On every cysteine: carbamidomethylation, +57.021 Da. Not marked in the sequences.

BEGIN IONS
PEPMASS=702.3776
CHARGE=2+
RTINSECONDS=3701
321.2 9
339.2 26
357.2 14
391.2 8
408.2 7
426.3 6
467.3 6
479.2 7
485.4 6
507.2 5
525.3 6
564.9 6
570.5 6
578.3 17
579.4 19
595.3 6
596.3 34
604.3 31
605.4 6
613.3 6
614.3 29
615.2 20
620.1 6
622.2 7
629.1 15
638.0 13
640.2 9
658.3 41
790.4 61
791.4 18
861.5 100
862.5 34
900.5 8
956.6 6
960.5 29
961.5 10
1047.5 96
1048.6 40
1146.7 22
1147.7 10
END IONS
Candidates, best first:
* (ac)-SKVSVASVRSNVE (0.99)
Chemical formula: C58H102N18O22; Precursor mass error: -0.7 ppm; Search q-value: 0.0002; Source protein: Large ribosomal subunit protein uL1B (rpl101, O74836); Protein positions: 2-14; Organism: Schizosaccharomyces pombe; Neutral mass: 1402.741 Da
Peak identities:
- y5, 604.3
- y7, 790.4
- y8, 861.5
- y9, 960.5
- y10, 1047.5
- y11, 1146.7
- y12++, 638.0
- b3, 357.2
- b6, 614.3
- b9, 956.6
- b11++, 579.4
- y11-H2O++, 564.9
- b3-H2O, 339.2
- b4-H2O, 426.3
- b5-H2O, 525.3
- b6-H2O, 596.3
- b12++ or y12-H2O++, 629.1
- y5 M+1, 605.4
- y7 M+1, 791.4
- y8 M+1, 862.5
- y9 M+1, 961.5
- y10 M+1, 1048.6
- y11 M+1, 1147.7

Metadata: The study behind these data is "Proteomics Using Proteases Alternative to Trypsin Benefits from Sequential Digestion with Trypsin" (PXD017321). The sample was taken from Schizosaccharomyces pombe OY26. Sample details: strain: oy26; material: whole cell lysate; extract: in-gel digest with GluC. Enzymatic digestion was performed using Glu-C. Instrument: LTQ Orbitrap Elite (fragmentation by CID). Fragments were measured at unit resolution, so match them within 0.5 m/z.